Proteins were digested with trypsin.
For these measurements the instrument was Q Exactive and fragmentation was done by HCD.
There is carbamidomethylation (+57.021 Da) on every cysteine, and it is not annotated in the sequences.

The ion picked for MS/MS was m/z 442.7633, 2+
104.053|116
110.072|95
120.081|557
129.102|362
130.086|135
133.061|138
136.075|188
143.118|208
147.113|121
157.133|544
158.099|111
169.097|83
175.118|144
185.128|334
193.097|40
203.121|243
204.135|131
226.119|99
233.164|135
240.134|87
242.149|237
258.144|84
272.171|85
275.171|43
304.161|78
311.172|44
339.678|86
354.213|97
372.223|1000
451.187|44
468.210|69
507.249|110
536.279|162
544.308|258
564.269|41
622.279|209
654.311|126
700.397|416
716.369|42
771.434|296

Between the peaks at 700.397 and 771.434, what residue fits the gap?
That is a gap of 71.037, so it matches alanine (A) (residue mass 71.037).

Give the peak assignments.
* 147.11 = y1
* 204.14 = y2
* 275.17 = y3
* 372.22 = y4
* 544.31 = y6
* 700.40 = y8
* 771.43 = y9
* 185.13 = b2
* 242.15 = b3
* 129.10 = y1-H2O
* 130.09 = y1-NH3
* 258.14 = y3-NH3
* 354.21 = y4-H2O
* 157.13 = a2
* 169.10 = internal AP
* 226.12 = internal PAG
* 240.13 = internal APA

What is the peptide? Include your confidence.
IAGVTAPAGK - near certain, 99%

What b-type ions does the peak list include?
b2 and b3.

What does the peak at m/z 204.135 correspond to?
At m/z 204.135 the ion is y2, which denotes the last 2 residues (GK), charge 1+.

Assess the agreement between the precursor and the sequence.
The mass error is -0.8 ppm, as the calculated m/z is 442.7636.